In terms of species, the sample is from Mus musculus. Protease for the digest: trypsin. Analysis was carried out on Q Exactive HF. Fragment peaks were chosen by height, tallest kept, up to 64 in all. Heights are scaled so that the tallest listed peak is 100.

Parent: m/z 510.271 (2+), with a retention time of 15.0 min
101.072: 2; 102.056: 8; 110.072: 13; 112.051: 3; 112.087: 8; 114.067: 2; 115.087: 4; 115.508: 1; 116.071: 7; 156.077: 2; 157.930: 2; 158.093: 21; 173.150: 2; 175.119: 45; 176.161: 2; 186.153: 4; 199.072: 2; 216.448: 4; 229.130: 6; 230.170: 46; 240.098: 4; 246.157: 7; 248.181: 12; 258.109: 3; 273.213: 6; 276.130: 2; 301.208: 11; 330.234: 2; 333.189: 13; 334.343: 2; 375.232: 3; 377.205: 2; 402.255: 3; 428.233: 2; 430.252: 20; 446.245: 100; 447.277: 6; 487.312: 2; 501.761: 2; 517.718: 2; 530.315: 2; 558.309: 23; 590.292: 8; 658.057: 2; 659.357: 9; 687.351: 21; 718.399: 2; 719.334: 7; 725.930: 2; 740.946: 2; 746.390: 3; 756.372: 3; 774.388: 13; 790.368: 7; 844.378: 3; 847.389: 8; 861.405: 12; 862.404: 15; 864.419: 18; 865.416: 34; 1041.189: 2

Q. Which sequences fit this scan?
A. [+229.1629]-AEQESAR 0.99

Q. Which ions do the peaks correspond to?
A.
* 175.119 = y1
* 246.157 = y2
* 333.189 = y3
* 590.292 = y5
* 719.334 = y6
* 301.208 = b1
* 430.252 = b2
* 558.309 = b3
* 687.351 = b4
* 774.388 = b5
* 158.093 = y1-17
* 229.130 = y2-17
* 756.372 = b5-18
* 273.213 = a1
* 402.255 = a2
* 530.315 = a3
* 659.357 = a4
* 746.390 = a5
* 501.761 = p-17^2
* 101.072 = imm(Q)
* 102.056 = imm(E)
* 112.087 = imm(R-17)
* 230.170 = whole tag

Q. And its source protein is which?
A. Plectin (Plec, Q9QXS1), residues 2173 to 2179.

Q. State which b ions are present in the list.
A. b1, b2, b3, b4 and b5.

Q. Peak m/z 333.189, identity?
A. The peak at m/z 333.189 comes from y3, that is, the last 3 residues (SAR), charge 1+.